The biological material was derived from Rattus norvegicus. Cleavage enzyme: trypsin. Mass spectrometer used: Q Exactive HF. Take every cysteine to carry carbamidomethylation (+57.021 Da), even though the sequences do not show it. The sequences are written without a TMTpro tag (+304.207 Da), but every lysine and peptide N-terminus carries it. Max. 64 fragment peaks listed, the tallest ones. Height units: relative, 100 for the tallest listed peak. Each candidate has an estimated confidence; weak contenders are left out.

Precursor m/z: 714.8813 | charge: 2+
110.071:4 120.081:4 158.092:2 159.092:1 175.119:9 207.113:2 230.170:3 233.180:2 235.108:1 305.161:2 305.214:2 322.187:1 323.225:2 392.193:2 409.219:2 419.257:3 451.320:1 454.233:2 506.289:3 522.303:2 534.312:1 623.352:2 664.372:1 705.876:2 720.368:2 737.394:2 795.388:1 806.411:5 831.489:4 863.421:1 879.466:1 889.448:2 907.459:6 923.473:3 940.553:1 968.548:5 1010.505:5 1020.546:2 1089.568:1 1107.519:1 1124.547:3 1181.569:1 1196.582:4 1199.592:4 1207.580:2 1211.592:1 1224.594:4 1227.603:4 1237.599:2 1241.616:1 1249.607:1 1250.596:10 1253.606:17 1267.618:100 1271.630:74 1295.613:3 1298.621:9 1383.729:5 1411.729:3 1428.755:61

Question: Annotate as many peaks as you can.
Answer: y1 (175.119), y2 (322.187), y3 (409.219), y4 (522.303), y5 (623.352), y6 (737.394), y7 (923.473), y8 (1010.505), b1 (419.257), b2 (506.289), b4 (806.411), b5 (907.459), b6 (1020.546), y1-NH3 (158.092), y2-NH3 (305.161), y3-NH3 (392.193), y6-NH3 (720.368), b5-H2O (889.448), b7-H2O (1089.568), a3 (664.372), a5 (879.466), p-H2O²⁺ (705.876), p (1428.755), imm F (120.081), imm W (159.092), intact tag (305.214)

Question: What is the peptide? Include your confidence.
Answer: NSWNTISFR (99%)

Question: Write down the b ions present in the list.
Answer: b1, b2, b4, b5 and b6.

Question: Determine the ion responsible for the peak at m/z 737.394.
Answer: m/z 737.394 is labelled y6, which refers to the last 6 residues (NTISFR), charge 1+.